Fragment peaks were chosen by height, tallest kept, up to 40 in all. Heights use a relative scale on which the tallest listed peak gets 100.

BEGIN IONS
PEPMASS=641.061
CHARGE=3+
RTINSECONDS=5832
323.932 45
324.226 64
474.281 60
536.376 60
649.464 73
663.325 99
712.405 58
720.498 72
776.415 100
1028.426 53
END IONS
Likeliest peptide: LAPLLLVLAQLINM[Oxidation]NLR
Confidence in the match: 0.60
Other possibilities: none close
Identified fragments:
- y6, 776.415
- y5, 663.325
- PLLLVL internal, 649.464
- b7, 720.498
- PLL internal, 324.226
- y6-CH4SO, 712.405

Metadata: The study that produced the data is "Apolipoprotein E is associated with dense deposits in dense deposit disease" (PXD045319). organism=Homo sapiens. Sample details: material: laser-microdissected glomeruli (FFPE kidney biopsy). Digestion enzyme: trypsin.